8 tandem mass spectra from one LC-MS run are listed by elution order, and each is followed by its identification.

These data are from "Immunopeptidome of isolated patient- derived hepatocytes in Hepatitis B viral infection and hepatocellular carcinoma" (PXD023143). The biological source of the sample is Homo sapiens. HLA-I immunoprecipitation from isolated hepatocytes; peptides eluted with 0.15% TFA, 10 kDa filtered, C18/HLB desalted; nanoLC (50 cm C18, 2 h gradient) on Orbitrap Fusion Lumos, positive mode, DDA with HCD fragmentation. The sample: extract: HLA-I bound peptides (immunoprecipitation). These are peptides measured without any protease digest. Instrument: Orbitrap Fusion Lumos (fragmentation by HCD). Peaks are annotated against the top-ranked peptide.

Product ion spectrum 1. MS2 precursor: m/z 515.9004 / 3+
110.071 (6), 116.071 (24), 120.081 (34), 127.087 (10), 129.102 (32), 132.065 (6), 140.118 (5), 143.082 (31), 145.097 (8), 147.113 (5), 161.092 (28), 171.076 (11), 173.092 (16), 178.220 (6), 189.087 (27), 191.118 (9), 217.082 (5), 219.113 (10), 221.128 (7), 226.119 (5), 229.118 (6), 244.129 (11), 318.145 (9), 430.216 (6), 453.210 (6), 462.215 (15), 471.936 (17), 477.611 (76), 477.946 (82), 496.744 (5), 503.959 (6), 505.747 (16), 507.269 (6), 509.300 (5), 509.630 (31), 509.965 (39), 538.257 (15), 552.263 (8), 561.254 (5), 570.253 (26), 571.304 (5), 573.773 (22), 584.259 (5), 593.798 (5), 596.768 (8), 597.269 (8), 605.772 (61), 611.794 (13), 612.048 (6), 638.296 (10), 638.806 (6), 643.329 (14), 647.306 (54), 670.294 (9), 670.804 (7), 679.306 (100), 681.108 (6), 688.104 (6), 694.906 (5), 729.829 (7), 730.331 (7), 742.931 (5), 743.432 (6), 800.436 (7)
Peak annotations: {"y8++": 462.215, "y10++": 570.253, "y11++": 605.772, "y12++": 679.306, "y13++": 729.829, "b2": 189.087, "y2-H2O": 173.092, "y8-CH4SO++": 430.216, "y8-H2O++": 453.210, "y10-CH4SO++": 538.257, "y10-H2O++": 561.254, "y11-CH4SO++": 573.773, "y11-H2O++": 596.768, "y12-CH4SO++": 647.306, "y12-H2O++": 670.294, "b2-H2O": 171.076, "b3-H2O": 318.145, "a2": 161.092, "imm. F": 120.081, "y11-H2O++ isotope": 597.269, "y13++ isotope": 730.331}
Best candidate: STFATDDRKEGM(ox)TA (0.90)
Modified residues: oxidation on M12 | Formula: C62H100N18O26S | Bonds covered: 5 of 13

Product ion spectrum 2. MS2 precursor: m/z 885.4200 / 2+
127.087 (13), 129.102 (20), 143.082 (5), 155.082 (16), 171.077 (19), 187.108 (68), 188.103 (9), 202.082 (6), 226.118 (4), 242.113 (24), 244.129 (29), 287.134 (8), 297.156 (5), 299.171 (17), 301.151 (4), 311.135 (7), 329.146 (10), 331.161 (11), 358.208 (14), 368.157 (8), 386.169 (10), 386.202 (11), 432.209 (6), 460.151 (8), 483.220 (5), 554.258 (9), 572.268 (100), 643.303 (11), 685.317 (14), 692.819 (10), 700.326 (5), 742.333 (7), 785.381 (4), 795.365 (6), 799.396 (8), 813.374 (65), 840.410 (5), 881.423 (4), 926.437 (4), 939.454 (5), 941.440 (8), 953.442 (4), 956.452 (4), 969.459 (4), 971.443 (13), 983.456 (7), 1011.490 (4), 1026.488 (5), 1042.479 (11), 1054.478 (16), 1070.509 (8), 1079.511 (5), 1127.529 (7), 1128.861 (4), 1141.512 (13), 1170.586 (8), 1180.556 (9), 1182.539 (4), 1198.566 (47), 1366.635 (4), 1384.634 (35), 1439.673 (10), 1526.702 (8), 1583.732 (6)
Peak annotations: {"y2": 187.108, "y9": 742.333, "y10": 813.374, "y18": 1439.673, "b3": 244.129, "b4": 331.161, "b19": 1526.702, "b20": 1583.732, "y10-H2O": 795.365, "b2-H2O": 155.082, "b3-H2O": 226.118, "b9-H2O": 700.326, "b12-H2O": 939.454, "internal-AASG": 287.134, "internal-AASA": 301.151}
Best candidate: TAASASASAPAAAAASGDPGPA (0.90)
Modified residues: none | Formula: C72H116N22O30 | Bonds covered: 6 of 21

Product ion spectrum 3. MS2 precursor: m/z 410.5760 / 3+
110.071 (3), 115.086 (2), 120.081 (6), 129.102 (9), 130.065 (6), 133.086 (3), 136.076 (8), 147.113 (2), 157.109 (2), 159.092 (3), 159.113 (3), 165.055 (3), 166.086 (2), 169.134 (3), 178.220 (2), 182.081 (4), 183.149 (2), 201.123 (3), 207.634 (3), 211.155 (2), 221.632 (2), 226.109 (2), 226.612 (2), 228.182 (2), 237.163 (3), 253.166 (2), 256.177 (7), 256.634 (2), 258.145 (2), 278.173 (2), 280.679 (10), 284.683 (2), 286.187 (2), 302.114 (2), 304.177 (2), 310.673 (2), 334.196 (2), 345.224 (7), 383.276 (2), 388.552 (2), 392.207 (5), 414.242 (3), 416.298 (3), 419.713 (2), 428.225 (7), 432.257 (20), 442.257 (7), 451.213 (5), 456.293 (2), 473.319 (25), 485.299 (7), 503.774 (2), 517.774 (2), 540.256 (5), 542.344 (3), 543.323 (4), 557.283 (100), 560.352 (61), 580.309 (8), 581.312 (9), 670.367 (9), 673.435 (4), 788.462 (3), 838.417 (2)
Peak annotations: {"y1": 147.113, "y3": 416.298, "y4": 473.319, "y4++": 237.163, "y5": 560.352, "y5++": 280.679, "y6": 673.435, "y7": 788.462, "b2": 256.177, "b3": 442.257, "b3++": 221.632, "b4": 557.283, "b5": 670.367, "y1-H2O": 129.102, "y2-NH3": 286.187, "y4-NH3": 456.293, "y5-H2O": 542.344, "y5-NH3": 543.323, "b2-NH3++": 120.081, "b4-NH3": 540.256, "a2": 228.182, "internal-IS": 201.123, "internal-ISG": 258.145, "internal-WD": 302.114, "imm. W": 159.092}
Best candidate: RVWDISGLRK (0.99)
Modified residues: none | Formula: C55H92N18O14 | Bonds covered: 7 of 9

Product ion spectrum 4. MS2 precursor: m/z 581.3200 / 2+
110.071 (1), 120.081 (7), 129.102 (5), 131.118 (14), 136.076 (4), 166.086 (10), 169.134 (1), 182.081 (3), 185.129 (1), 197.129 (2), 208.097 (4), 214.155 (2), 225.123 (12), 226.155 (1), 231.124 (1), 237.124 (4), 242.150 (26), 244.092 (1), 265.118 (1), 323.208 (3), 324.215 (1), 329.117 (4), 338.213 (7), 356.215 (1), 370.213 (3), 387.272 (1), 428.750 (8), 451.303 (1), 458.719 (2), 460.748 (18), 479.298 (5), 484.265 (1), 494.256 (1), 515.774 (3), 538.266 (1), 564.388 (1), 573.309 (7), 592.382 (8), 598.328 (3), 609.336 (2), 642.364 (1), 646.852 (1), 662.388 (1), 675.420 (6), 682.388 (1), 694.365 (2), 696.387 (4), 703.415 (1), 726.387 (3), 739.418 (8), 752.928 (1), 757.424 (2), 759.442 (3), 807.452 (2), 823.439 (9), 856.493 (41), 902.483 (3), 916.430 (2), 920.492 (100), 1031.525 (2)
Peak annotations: {"y1": 182.081, "y2": 329.117, "y6": 726.387, "y7": 823.439, "y8": 920.492, "y8++": 460.748, "b2": 242.150, "y2-CH4SO": 265.118, "y6-CH4SO": 662.388, "y7-CH4SO": 759.442, "y8-CH4SO": 856.493, "y8-CH4SO++": 428.750, "y9-NH3": 1031.525, "b2-NH3": 225.123, "b7-NH3": 703.415, "a2": 214.155, "internal-PK": 226.155, "internal-PPK": 323.208, "internal-PPKGV": 479.298, "internal-PPKGVL": 592.382, "internal-PKGVLM(ox)": 642.364, "imm. Y": 136.076}
Best candidate: IQPPKGVLM(ox)Y (0.99)
Modified residues: oxidation on M9 | Formula: C54H88N12O14S | Bonds covered: 5 of 9

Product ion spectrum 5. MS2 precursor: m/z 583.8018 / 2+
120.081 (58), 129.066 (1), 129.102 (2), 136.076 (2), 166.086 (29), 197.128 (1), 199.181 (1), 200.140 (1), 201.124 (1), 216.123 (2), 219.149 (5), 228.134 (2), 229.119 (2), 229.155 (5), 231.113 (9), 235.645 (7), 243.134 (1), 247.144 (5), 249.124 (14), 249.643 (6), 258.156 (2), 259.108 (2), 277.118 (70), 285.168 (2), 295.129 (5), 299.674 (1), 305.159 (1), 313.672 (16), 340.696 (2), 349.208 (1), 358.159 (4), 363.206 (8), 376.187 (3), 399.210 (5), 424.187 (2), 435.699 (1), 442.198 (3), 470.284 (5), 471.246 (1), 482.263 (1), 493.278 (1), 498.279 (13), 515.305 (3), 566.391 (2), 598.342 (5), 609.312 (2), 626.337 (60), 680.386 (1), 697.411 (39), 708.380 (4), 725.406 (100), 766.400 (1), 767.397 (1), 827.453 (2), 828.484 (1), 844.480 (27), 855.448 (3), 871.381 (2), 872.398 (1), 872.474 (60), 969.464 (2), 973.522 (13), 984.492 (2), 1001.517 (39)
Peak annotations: {"y1": 166.086, "y2": 295.129, "y3": 442.198, "b2": 285.168, "b3": 399.210, "b4": 498.279, "b4++": 249.643, "b5": 626.337, "b5++": 313.672, "b6": 725.406, "b6++": 363.206, "b7": 872.474, "b8": 1001.517, "y2-H2O": 277.118, "y3-H2O": 424.187, "b5-NH3": 609.312, "b5-NH3++": 305.159, "b6-NH3": 708.380, "b7-NH3": 855.448, "b8-NH3": 984.492, "a4": 470.284, "a5": 598.342, "a6": 697.411, "a7": 844.480, "a8": 973.522, "internal-VQ-CO": 200.140, "internal-VF-CO": 219.149, "internal-VQ": 228.134, "internal-VF": 247.144, "internal-VFE": 376.187, "imm. F": 120.081}
Best candidate: RQNVQVFEF (0.99)
Modified residues: none | Formula: C53H79N15O15 | Bonds covered: 7 of 8

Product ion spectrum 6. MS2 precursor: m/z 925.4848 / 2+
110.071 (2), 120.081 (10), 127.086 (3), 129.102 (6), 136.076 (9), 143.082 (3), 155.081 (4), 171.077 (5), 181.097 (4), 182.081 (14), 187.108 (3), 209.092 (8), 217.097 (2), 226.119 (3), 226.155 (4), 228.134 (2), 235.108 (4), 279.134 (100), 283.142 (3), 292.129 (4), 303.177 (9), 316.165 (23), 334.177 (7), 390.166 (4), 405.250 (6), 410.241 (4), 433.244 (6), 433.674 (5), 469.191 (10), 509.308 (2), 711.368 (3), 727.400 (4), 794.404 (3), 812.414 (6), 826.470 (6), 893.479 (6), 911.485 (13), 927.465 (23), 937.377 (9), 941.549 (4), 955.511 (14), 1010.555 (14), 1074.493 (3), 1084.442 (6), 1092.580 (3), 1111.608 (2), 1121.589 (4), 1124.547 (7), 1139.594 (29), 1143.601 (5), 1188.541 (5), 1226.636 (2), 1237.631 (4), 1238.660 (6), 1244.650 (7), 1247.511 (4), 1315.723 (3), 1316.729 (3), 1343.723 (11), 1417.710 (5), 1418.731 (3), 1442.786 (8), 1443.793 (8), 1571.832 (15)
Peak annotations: {"y1": 182.081, "y2": 279.134, "y13": 1417.710, "b2": 235.108, "b3": 334.177, "b4": 433.244, "b9": 941.549, "b11": 1143.601, "b12": 1244.650, "b13": 1343.723, "b14": 1442.786, "b15": 1571.832, "y3-H2O": 390.166, "b2-H2O": 217.097, "b3-H2O": 316.165, "b12-H2O": 1226.636, "a4": 405.250, "a13": 1315.723, "internal-SV": 187.108, "internal-PK": 226.155, "internal-PSPK": 410.241, "internal-PSPKV": 509.308, "imm. F": 120.081, "imm. Y": 136.076, "a13 isotope": 1316.729, "b14 isotope": 1443.793}
Best candidate: FSVVPSPKVSDTVVEPY (0.99)
Modified residues: none | Formula: C86H132N18O27 | Bonds covered: 10 of 16

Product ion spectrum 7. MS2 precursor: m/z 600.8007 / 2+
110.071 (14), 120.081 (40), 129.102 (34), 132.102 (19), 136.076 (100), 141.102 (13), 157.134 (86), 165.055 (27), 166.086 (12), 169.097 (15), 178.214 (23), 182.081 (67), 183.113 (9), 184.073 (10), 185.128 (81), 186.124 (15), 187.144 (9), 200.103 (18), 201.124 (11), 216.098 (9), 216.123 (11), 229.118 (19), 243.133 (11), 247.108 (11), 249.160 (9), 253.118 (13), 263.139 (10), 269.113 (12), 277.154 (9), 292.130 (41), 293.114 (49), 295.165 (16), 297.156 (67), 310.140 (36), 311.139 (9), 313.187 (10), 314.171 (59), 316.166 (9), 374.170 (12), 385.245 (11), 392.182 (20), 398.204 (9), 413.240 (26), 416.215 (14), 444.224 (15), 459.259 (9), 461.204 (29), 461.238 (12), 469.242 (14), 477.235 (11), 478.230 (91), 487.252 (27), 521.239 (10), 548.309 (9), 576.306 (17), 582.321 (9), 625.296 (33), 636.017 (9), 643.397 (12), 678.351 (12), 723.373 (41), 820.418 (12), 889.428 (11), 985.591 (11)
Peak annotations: {"y1": 182.081, "y2": 310.140, "y4": 478.230, "y5": 625.296, "b2": 185.128, "b3": 314.171, "b4": 413.240, "b5": 576.306, "b6": 723.373, "b7": 820.418, "y2-H2O": 292.130, "y2-NH3": 293.114, "y4-NH3": 461.204, "a2": 157.134, "a4": 385.245, "a5": 548.309, "internal-PA-CO": 141.102, "internal-PA": 169.097, "internal-AQ": 200.103, "internal-EV-CO": 201.124, "internal-EV": 229.118, "internal-LE": 243.133, "internal-VY": 263.139, "internal-PAQ": 297.156, "internal-YF": 311.139, "internal-FPA": 316.166, "internal-EVY-H2O": 374.170, "internal-EVY": 392.182, "internal-FPAQ": 444.224, "imm. F": 120.081, "imm. Y": 136.076}
Best candidate: ALEVYFPAQY (0.99)
Modified residues: none | Formula: C59H81N11O16 | Bonds covered: 8 of 9

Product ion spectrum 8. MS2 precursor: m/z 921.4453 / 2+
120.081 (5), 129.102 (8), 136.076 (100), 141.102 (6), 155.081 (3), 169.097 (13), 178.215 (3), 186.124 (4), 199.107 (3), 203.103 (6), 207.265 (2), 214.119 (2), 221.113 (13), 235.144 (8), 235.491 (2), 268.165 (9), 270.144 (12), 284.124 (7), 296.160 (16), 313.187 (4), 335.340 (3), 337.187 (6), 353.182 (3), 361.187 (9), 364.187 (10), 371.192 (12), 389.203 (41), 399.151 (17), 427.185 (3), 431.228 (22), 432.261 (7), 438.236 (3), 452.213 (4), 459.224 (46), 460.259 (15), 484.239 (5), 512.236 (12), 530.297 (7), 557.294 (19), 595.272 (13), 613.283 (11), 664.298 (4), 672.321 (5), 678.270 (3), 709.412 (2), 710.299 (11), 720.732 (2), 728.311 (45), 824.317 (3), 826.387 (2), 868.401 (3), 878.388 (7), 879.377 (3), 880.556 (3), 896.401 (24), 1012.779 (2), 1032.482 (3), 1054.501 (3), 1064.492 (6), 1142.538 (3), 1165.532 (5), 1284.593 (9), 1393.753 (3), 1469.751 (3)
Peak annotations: {"y2": 221.113, "y4": 389.203, "y6": 557.294, "y7": 672.321, "y13": 1284.593, "b3": 296.160, "b4": 459.224, "y2-H2O": 203.103, "y4-H2O": 371.192, "a2": 155.081, "a3": 268.165, "a4": 431.228, "internal-PA-CO": 141.102, "internal-PA": 169.097, "internal-PAT": 270.144, "internal-PAD": 284.124, "internal-PAPA": 337.187, "internal-PADD": 399.151, "internal-PAPAT": 438.236, "internal-PADDL": 512.236, "internal-PADDLT": 613.283, "imm. Y": 136.076}
Best candidate: (pyro)-QAIYVPADDLTDPAPATT (0.90)
Modified residues: cyclisation to pyroglutamate on the N-terminus | Formula: C82H124N18O30 | Bonds covered: 7 of 17